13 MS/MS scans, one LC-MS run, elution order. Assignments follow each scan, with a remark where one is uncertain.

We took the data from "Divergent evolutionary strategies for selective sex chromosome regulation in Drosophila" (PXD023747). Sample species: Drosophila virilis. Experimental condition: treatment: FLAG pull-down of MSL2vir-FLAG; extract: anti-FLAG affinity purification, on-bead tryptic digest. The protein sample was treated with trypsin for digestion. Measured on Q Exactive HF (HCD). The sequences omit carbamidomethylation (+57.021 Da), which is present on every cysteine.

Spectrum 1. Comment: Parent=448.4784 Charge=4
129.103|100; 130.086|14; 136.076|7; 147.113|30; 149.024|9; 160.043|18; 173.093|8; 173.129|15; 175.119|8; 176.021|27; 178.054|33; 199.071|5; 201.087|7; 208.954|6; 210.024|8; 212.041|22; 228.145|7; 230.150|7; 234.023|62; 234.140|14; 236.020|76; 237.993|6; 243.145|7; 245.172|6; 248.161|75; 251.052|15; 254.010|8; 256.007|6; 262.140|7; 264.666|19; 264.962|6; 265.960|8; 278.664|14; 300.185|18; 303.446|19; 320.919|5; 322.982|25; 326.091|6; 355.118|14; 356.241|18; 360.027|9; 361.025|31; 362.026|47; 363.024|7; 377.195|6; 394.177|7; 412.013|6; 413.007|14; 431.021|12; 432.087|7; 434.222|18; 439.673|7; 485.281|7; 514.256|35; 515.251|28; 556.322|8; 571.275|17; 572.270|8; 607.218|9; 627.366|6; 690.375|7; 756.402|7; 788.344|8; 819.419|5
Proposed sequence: unassigned

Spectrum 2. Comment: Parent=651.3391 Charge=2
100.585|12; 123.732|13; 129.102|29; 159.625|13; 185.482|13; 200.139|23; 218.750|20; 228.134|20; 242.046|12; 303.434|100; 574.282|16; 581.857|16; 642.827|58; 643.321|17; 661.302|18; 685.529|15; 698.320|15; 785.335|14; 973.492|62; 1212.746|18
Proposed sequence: QVTPSKSPDQSK (90%)
Modifications: none; Theoretical neutral mass: 1300.6623 Da; Error: +1.0 ppm
Fragment assignments: 574.282 is y5+; 661.302 is y6+ +S; 973.492 is y9+ +PSK; 228.134 is b2+ +QV; 129.102 is y1-H2O+; 200.139 is a2+; 642.827 is p-NH3++

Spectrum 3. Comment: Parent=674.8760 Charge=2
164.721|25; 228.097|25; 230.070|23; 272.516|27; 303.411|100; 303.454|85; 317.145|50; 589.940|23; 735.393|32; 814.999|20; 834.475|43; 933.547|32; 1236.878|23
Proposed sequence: SSAAVVVSSKQASK (90%)
Modifications: none; Theoretical neutral mass: 1347.7358 Da; Error: +1.2 ppm
Fragment assignments: 735.393 is y7+; 834.475 is y8+ +V; 933.547 is y9+ +V; 317.145 is b4+; 228.097 is b3-H2O+

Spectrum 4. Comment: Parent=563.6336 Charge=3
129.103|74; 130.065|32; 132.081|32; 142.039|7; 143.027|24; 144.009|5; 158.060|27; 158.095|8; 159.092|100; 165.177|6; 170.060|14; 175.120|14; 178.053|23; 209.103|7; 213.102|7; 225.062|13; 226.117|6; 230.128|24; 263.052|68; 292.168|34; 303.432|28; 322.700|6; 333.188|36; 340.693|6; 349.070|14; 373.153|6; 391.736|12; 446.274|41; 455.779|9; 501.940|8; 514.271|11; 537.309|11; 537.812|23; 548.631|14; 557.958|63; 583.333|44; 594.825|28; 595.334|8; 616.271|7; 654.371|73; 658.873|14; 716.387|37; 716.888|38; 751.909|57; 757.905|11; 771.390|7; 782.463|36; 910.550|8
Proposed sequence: unknown

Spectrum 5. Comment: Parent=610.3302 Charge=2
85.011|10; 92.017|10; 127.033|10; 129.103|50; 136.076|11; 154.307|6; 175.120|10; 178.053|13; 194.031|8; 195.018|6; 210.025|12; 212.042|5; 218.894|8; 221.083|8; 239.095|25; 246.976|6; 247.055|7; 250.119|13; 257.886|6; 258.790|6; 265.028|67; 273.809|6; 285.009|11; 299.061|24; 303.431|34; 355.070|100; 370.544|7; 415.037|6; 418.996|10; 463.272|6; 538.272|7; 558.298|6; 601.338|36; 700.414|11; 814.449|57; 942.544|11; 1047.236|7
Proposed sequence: NYKNVGNALAR (90%)
Modifications: none; Theoretical neutral mass: 1218.6469 Da; Error: -0.9 ppm
Fragment assignments: 175.120 is y1+ +R; 601.338 is y6+; 700.414 is y7+ +V; 814.449 is y8+ +N; 942.544 is y9+ +K; 250.119 is a2+; 136.076 is imm Y

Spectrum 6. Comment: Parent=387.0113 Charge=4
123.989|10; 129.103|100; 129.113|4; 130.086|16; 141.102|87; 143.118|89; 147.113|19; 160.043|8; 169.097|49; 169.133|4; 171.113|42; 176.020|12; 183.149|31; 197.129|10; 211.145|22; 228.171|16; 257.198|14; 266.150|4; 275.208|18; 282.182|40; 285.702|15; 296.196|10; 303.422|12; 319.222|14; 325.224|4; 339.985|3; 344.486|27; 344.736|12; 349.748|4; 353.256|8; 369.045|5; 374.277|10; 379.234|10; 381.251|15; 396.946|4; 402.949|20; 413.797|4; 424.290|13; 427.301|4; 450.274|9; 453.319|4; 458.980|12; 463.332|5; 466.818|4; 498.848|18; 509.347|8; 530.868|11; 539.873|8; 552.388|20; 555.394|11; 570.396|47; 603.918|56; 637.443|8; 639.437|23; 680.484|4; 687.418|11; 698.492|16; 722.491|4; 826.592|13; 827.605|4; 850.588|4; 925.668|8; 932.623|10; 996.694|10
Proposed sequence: VAPAPLAVKKPVVKK (99%)
Modifications: none; Theoretical neutral mass: 1544.0178 Da; Error: -1.1 ppm
Fragment assignments: 147.113 is y1+ +K; 275.208 is y2+ +K; 374.277 is y3+ +V; 570.396 is y5+ +PV; 285.702 is y5++; 698.492 is y6+ +K; 349.748 is y6++; 826.592 is y7+ +K; 413.797 is y7++; 925.668 is y8+ +V; 463.332 is y8++; 996.694 is y9+ +A; 498.848 is y9++; 555.394 is y10++ +L; 603.918 is y11++ +P; 402.949 is y11+++; 639.437 is y12++ +A; 458.980 is y13+++ +P; 344.486 is y13++++; 171.113 is b2+ +VA; 129.103 is y1-H2O+; 130.086 is y1-NH3+; 257.198 is y2-H2O+; 143.118 is a2+; 141.102 is AP-CO internal; 169.097 is AP internal; 169.133 is PV-CO internal; 183.149 is PL-CO internal; 197.129 is PV internal; 211.145 is PL internal; 228.171 is VK internal; 266.150 is PAP internal; 282.182 is APL internal; 296.196 is PVV internal; 325.224 is KPV internal; 379.234 is PAPL internal; 381.251 is PLAV internal; 424.290 is KPVV internal; 427.301 is AVKK internal; 450.274 is PAPLA internal; 453.319 is VKKP internal; 509.347 is PLAVK internal; 637.443 is PLAVKK internal; 344.736 is y13++++ 13C

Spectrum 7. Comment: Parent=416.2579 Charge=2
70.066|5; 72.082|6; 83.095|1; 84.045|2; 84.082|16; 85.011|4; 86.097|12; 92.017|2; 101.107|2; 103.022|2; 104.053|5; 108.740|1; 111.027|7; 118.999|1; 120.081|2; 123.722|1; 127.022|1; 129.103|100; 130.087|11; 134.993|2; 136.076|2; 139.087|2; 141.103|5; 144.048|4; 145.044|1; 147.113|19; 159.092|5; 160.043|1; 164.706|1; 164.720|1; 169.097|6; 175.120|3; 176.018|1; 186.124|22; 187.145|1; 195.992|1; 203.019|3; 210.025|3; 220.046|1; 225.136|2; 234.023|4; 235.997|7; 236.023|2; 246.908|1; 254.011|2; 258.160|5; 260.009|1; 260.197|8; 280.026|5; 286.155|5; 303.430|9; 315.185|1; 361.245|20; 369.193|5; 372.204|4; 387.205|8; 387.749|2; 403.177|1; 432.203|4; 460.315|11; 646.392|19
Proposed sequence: GKWVTLK (95%)
Modifications: none; Theoretical neutral mass: 830.5014 Da; Error: -0.2 ppm
Fragment assignments: 147.113 is y1+ +K; 260.197 is y2+ +L; 361.245 is y3+ +T; 460.315 is y4+ +V; 646.392 is y5+ +W; 387.749 is y6++ +K; 186.124 is b2+ +GK; 372.204 is b3+ +W; 129.103 is y1-H2O+; 130.087 is y1-NH3+; 315.185 is y5-NH3++; 169.097 is b2-NH3+; 369.193 is WVT-H2O internal; 387.205 is WVT internal; 72.082 is imm V; 84.082 is imm K-NH3; 86.097 is imm L/I; 101.107 is imm K; 159.092 is imm W

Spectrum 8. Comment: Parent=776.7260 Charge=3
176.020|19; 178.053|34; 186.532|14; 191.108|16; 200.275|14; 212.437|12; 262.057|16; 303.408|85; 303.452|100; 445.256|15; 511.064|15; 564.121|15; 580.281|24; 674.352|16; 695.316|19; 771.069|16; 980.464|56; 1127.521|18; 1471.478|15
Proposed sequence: AGPLRHKEPNTFWVDNYQR (90%)
Modifications: none; Theoretical neutral mass: 2327.1559 Da; Error: +0.1 ppm
Fragment assignments: 580.281 is y4+; 695.316 is y5+ +D; 980.464 is y7+ +WV; 1127.521 is y8+ +F; 445.256 is b8++

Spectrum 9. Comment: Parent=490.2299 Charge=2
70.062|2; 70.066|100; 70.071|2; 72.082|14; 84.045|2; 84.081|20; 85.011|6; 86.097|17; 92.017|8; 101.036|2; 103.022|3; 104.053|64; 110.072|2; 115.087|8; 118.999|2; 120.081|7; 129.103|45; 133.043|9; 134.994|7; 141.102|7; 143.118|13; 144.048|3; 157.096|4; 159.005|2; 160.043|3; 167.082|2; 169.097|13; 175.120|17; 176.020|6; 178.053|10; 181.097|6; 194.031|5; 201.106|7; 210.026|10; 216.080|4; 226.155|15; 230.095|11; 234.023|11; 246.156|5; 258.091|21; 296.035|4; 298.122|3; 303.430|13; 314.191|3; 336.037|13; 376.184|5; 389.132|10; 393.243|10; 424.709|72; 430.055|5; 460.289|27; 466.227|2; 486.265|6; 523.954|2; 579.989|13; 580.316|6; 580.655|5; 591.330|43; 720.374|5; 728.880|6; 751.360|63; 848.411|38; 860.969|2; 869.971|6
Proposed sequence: unassigned

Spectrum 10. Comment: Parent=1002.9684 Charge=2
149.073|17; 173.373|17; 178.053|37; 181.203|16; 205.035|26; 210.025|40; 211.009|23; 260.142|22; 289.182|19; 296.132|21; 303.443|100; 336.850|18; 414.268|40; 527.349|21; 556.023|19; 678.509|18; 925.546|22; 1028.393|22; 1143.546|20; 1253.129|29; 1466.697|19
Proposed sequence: MKGDDGTDEMPVSDLPVAK (60%)
Fragment assignments: 414.268 is y4+; 527.349 is y5+ +L; 925.546 is y9+; 260.142 is b2+ +MK

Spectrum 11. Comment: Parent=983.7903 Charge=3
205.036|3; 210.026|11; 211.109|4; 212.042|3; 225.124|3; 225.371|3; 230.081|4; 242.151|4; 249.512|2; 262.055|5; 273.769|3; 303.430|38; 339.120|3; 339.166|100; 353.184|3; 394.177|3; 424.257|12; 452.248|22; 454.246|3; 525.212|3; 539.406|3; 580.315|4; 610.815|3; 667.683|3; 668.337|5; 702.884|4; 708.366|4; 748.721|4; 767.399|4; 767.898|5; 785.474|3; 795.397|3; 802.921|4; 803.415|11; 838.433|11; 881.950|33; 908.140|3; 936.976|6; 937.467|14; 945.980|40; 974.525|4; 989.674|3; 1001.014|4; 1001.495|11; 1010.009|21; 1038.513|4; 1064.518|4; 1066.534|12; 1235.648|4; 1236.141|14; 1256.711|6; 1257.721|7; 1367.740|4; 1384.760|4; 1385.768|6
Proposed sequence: none found

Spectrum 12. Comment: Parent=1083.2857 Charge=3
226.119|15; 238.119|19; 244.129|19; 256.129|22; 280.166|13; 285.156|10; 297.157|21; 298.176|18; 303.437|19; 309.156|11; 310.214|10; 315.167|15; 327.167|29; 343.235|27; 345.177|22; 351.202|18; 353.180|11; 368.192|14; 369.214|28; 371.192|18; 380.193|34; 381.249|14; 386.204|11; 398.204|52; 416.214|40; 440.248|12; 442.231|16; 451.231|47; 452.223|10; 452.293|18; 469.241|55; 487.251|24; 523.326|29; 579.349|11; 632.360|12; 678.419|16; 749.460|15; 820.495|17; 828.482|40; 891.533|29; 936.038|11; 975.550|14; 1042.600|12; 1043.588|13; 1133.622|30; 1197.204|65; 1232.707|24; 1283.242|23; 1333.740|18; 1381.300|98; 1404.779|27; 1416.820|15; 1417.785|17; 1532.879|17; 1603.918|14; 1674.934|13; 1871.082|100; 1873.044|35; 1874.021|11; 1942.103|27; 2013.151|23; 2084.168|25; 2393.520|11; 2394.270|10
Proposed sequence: ATTAAAPVTAPLVAAAPVAAKATVSAFPVTSTPVK (98%)
Modifications: none; Theoretical neutral mass: 3246.8228 Da; Error: +3.8 ppm
Fragment assignments: 343.235 is y3+ +PVK; 632.360 is y6+ +TST; 828.482 is y8+ +PV; 975.550 is y9+ +F; 1133.622 is y11+ +SA; 1232.707 is y12+ +V; 1333.740 is y13+ +T; 1404.779 is y14+ +A; 1532.879 is y15+ +K; 1603.918 is y16+ +A; 1674.934 is y17+ +A; 1871.082 is y19+ +PV; 936.038 is y19++; 1942.103 is y20+ +A; 2013.151 is y21+ +A; 2084.168 is y22+ +A; 1042.600 is y22++; 1197.204 is y25++ +PLV; 1283.242 is y27++ +TA; 1381.300 is y29++ +PV; 1416.820 is y30++ +A; 345.177 is b4+; 416.214 is b5+ +A; 487.251 is b6+ +A; 256.129 is b3-H2O+; 327.167 is b4-H2O+; 398.204 is b5-H2O+; 469.241 is b6-H2O+; 226.119 is TAA-H2O internal; 244.129 is TAA internal; 280.166 is PVT-H2O internal; 298.176 is PVT internal; 310.214 is PLV internal; 315.167 is TAAA internal; 369.214 is APVT internal; 381.249 is APLV internal; 523.326 is PLVAAA internal; 579.349 is PVTAPL internal

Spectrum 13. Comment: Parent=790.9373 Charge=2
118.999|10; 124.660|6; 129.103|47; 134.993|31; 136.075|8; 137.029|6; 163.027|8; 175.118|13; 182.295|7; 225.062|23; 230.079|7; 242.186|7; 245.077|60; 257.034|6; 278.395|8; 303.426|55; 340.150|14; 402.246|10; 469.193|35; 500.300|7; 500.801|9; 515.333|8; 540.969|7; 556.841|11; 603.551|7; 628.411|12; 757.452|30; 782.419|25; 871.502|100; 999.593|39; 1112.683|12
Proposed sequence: [Gln->pyro-Glu]-QLDELKNELLNLR (99%)
Modifications: cyclisation to pyroglutamate on the N-terminus; Theoretical neutral mass: 1579.8570 Da; Error: +1.9 ppm
Fragment assignments: 175.118 is y1+ +R; 402.246 is y3+ +NL; 515.333 is y4+ +L; 628.411 is y5+ +L; 757.452 is y6+ +E; 871.502 is y7+ +N; 999.593 is y8+ +K; 500.300 is y8++; 1112.683 is y9+ +L; 556.841 is y9++; 340.150 is b3+ +[Gln->pyro-Glu]-QLD; 469.193 is b4+ +E; 782.419 is p-NH3++; 242.186 is LK internal; 245.077 is DE internal; 500.801 is y8++ 13C